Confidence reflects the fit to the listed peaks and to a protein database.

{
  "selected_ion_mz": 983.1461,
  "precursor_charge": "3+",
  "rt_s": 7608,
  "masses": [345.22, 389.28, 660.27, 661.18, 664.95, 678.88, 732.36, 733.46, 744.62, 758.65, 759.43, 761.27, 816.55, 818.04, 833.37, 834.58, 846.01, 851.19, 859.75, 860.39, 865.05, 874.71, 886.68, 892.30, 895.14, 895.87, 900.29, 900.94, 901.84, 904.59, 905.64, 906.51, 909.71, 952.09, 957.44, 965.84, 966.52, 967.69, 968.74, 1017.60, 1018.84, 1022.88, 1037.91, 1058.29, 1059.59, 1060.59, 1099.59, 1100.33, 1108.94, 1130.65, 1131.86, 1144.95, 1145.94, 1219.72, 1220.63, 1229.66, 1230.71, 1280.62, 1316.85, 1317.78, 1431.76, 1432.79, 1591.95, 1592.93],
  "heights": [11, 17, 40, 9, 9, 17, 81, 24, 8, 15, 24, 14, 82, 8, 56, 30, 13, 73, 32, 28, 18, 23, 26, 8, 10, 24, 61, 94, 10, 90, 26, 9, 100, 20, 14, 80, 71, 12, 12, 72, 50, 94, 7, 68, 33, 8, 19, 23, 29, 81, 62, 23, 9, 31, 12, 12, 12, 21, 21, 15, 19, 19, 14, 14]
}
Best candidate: [TMT6plex]-DLSDTINAC[Carbamidomethyl]HC[Carbamidomethyl]DSVIIATPMDLTR (firm, 99%)
Modified residues: a TMT 6/10/11-plex tag on the N-terminus, carbamidomethylation on C9 and carbamidomethylation on C11; Molecular formula: C119[13C]4H204N33[15N]O43S3; Precursor mass error: +2.6 ppm; Backbone bonds with an ion: 16 of 23; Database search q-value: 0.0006; Residues whose order the peaks leave open: L2-D4, N7-A8, P19-D21, L22-R24
Labelled peaks:
345.22	b1
389.28	y3
660.27	b4
661.18	b4 iso1
678.88	b10++
732.36	y6
733.46	y6 iso1
761.27	b5
816.55	b12++
833.37	y7
859.75	b13++
865.05	y15++
904.59	y8
905.64	y8 iso1
909.71	b14++
965.84	b15++
1017.60	y9
1022.88	b16++
1037.91	y18++
1058.29	b17++
1059.59	b8
1060.59	b8 iso1
1099.59	b18-H2O++
1108.94	b18++
1130.65	y10
1144.95	y20++
1219.72	b9
1220.63	b9 iso1
1229.66	y11
1316.85	y12
1317.78	y12 iso1
1431.76	y13
1432.79	y13 iso1
1591.95	y14
1592.93	y14 iso1

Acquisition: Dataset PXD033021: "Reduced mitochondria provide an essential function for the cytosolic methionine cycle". The sample is from Paratrimastix pyriformis. Recorded for this sample: material: cells; tmt channels: differential centrifugation subcellular fractions (LOPIT). Cleavage enzyme: trypsin. How were the spectra acquired? On Orbitrap Fusion, using CID. Fragment m/z values are accurate only to about 0.5.